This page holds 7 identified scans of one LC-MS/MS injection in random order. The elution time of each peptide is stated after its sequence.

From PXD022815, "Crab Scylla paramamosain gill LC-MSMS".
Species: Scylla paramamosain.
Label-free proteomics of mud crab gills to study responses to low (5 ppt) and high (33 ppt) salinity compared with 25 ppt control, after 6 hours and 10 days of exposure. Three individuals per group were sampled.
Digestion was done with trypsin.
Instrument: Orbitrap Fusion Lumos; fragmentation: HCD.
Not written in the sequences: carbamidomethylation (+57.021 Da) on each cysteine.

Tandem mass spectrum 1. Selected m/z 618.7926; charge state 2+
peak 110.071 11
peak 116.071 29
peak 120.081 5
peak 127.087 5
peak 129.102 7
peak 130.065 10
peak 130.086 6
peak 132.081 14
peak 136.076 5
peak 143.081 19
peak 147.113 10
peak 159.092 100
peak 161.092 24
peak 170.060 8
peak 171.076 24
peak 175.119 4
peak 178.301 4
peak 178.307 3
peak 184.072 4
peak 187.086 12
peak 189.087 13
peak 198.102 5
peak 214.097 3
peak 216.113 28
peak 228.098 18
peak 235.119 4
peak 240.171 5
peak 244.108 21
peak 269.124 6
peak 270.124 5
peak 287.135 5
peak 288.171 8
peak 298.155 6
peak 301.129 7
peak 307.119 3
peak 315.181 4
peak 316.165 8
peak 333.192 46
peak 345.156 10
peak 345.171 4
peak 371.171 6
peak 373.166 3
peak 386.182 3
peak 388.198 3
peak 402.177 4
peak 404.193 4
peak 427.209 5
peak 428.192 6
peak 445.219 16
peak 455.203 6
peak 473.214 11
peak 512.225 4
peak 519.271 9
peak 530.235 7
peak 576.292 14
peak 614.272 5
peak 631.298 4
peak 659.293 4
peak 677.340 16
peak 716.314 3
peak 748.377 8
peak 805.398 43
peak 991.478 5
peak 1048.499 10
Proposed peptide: STGWGATGWWK
Match probability: 0.99
Runners-up: none
Peak assignments:
129.102: y1-H2O
130.086: y1-NH3
147.113: y1
159.092: immonium W
161.092: a2
171.076: b2-H2O
189.087: b2
216.113: GW-CO internal
228.098: b3-H2O
244.108: GW internal
287.135: GATG internal
301.129: GWG internal
315.181: y2-H2O
316.165: y2-NH3
333.192: y2
345.156: TGW internal
345.171: WW-CO internal
373.166: WW internal
402.177: TGWG internal
519.271: y3
576.292: y4
677.340: y5
748.377: y6
805.398: y7
991.478: y8
1048.499: y9
Retention time: 42.6 min

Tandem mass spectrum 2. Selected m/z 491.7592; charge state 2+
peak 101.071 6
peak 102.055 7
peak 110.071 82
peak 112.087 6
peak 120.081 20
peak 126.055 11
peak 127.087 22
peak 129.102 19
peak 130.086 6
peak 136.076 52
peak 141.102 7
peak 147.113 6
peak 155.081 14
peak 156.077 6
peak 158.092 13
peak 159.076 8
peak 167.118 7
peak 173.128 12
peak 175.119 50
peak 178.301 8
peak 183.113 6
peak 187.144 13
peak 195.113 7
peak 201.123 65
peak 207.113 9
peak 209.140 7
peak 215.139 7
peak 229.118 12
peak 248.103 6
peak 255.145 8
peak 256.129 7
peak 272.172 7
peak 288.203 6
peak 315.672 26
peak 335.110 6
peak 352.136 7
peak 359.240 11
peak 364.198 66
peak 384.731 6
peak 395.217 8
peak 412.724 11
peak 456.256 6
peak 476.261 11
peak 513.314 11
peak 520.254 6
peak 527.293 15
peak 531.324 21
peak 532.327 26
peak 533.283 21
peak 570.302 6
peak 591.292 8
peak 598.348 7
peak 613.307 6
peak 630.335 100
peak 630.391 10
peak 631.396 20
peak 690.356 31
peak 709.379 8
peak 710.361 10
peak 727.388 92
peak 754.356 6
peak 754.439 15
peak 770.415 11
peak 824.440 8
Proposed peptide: TGPPPGPGFR
Match probability: 0.99
Runners-up: none
Peak assignments:
112.087: immonium R-NH3
120.081: immonium F
127.087: GP-CO internal
155.081: GP internal
158.092: y1-NH3
159.076: b2
167.118: PP-CO internal
175.119: y1
195.113: PP internal
256.129: b3
315.672: y6^2
364.198: y7^2
412.724: y8^2
476.261: y4
533.283: y5
613.307: y6-NH3
630.335: y6
710.361: y7-NH3
727.388: y7
824.440: y8
Retention time: 17.7 min

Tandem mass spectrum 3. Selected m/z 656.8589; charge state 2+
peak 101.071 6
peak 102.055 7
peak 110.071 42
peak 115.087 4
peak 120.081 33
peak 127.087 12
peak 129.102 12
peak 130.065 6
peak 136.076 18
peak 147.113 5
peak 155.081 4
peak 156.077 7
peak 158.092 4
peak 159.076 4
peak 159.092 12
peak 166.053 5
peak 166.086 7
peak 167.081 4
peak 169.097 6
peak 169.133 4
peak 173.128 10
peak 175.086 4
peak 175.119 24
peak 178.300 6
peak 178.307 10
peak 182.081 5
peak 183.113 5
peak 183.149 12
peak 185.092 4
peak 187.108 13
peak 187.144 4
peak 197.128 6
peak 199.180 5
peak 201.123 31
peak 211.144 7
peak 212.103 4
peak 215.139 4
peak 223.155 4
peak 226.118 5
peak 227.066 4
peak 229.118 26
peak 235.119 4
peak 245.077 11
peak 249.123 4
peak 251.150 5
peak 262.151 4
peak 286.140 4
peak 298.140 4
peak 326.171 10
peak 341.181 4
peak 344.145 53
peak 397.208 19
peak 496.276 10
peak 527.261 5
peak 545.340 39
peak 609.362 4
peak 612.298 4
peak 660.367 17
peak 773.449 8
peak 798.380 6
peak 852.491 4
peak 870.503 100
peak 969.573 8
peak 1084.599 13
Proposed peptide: VEDVPIDAVISR
Match probability: 0.99
Runners-up: none
Peak assignments:
102.055: immonium E
158.092: y1-NH3
169.133: VP-CO internal
175.119: y1
183.149: PI-CO internal
197.128: VP internal
201.123: a2
211.144: PI internal
227.066: ED-H2O internal
229.118: b2
245.077: ED internal
262.151: y2
286.140: DAV internal
326.171: PID internal
344.145: b3
397.208: PIDA internal
496.276: PIDAV internal
545.340: y5
609.362: PIDAVI internal
660.367: y6
773.449: y7
852.491: y8-H2O
870.503: y8
969.573: y9
1084.599: y10
Retention time: 41.7 min

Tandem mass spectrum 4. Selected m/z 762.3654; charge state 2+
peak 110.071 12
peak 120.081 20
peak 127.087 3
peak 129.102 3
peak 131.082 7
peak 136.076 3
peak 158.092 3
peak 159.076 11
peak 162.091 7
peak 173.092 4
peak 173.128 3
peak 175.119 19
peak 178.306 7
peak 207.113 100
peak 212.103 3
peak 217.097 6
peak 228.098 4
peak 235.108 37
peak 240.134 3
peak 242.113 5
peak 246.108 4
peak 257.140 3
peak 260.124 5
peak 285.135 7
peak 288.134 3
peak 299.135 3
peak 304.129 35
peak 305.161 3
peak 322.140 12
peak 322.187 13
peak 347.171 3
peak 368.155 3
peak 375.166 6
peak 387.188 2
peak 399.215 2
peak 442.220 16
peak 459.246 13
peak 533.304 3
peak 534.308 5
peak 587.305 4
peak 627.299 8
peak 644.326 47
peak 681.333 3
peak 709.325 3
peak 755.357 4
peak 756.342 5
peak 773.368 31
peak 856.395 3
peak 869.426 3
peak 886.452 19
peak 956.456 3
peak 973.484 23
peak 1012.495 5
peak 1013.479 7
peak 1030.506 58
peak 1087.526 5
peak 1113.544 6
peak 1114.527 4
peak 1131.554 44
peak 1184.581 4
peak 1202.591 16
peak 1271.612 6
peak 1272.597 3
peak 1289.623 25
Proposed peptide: SFSATGSLEGQHFR
Match probability: 0.99
Runners-up: none
Peak assignments:
110.071: immonium H
120.081: immonium F
131.082: SA-CO internal
158.092: y1-NH3
159.076: SA internal
173.092: AT internal
175.119: y1
207.113: a2
217.097: b2-H2O
228.098: TGS-H2O internal
235.108: b2
242.113: SAT-H2O internal
246.108: TGS internal
257.140: HF-CO internal
260.124: SAT internal
285.135: HF internal
304.129: b3-H2O
305.161: y2-NH3
322.140: b3
322.187: y2
375.166: b4-H2O
387.188: GSLE internal
442.220: y3-NH3
459.246: y3
587.305: y4
627.299: y5-NH3
644.326: y5
755.357: y6-H2O
756.342: y6-NH3
773.368: y6
869.426: y7-NH3
886.452: y7
956.456: y8-NH3
973.484: y8
1012.495: y9-H2O
1013.479: y9-NH3
1030.506: y9
1113.544: y10-H2O
1114.527: y10-NH3
1131.554: y10
1184.581: y11-H2O
1202.591: y11
1271.612: y12-H2O
1272.597: y12-NH3
1289.623: y12
Retention time: 22.7 min

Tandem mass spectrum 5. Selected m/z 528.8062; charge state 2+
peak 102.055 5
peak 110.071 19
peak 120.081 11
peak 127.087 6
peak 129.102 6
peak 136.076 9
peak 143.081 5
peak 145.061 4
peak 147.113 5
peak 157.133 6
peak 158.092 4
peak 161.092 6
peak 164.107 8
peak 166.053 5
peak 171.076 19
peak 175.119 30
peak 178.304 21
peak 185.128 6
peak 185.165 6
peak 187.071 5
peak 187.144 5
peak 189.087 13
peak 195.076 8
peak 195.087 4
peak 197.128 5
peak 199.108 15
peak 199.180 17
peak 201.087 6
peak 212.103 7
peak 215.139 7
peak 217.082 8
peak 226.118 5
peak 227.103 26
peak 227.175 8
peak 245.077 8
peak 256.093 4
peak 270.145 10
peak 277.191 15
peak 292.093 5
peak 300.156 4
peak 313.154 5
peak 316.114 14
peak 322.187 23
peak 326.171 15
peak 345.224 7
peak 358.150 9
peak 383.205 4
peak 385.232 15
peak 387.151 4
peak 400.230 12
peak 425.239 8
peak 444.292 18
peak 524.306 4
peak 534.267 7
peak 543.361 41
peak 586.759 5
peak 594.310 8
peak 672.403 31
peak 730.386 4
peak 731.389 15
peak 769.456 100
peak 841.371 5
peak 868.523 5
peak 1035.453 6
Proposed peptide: STVPEVVVAR
Match probability: 0.99
Runners-up: none
Peak assignments:
102.055: immonium E
158.092: y1-NH3
161.092: a2
171.076: b2-H2O
175.119: y1
189.087: b2
197.128: VP internal
199.108: PE-CO internal
227.103: PE internal
270.145: b3-H2O
326.171: VPE internal
345.224: y3
385.232: y7^2
425.239: VPEV internal
444.292: y4
524.306: PEVVV internal
543.361: y5
672.403: y6
769.456: y7
868.523: y8
Retention time: 25.1 min

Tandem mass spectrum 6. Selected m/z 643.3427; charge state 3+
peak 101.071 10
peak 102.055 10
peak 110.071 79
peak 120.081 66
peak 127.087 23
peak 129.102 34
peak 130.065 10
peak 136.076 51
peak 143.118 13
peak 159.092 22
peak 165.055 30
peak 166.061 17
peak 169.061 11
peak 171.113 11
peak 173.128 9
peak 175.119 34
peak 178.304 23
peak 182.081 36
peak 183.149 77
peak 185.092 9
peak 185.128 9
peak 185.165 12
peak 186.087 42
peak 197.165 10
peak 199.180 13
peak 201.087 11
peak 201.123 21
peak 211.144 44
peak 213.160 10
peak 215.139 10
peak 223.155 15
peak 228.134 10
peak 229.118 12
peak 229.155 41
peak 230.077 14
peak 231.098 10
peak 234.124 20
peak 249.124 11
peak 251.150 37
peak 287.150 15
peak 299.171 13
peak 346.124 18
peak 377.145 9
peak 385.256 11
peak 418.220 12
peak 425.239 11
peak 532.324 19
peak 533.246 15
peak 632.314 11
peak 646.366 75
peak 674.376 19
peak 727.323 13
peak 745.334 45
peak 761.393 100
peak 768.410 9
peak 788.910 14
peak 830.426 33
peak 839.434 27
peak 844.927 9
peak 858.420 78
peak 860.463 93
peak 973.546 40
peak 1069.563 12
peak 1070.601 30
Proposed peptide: KLEDDSGLPLVDNFRPL
Match probability: 0.99
Runners-up: none
Peak assignments:
102.055: immonium E
120.081: immonium F
211.144: y2-H2O
229.155: y2
377.145: DNF internal
385.256: y3
418.220: NFR internal
425.239: PLVD internal
532.324: y4
533.246: DNFR internal
646.366: y5
727.323: b7-H2O
745.334: b7
761.393: y6
830.426: a8
858.420: b8
860.463: y7
973.546: y8
1070.601: y9
Retention time: 55.2 min

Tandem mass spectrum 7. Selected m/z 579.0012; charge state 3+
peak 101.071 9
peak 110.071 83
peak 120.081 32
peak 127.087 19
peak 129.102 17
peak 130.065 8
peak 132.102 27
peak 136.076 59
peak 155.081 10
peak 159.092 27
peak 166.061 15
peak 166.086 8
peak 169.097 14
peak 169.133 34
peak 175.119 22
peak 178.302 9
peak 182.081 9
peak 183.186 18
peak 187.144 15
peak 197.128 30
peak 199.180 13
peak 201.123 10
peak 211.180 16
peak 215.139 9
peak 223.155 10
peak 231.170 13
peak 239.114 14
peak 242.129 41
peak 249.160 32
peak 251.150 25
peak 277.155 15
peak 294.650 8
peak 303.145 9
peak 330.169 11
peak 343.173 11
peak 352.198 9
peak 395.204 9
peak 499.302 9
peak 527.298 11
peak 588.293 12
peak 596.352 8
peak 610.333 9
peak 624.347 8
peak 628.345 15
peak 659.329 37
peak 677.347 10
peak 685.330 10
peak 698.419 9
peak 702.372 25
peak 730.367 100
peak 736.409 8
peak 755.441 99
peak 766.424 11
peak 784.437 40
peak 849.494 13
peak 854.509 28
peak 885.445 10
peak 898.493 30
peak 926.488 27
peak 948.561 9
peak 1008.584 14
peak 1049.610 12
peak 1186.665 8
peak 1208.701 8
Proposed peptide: YIIHTVGPVGERPALL
Match probability: 0.99
Runners-up: none
Peak assignments:
110.071: immonium H
132.102: y1
136.076: immonium Y
249.160: a2
277.155: b2
343.173: GER internal
352.198: IHT internal
395.204: HTVG internal
499.302: a4
527.298: b4
610.333: b5-H2O
628.345: b5
698.419: y6
755.441: y7
766.424: b7-H2O
784.437: b7
854.509: y8
1008.584: y10
1208.701: y12
Retention time: 41.5 min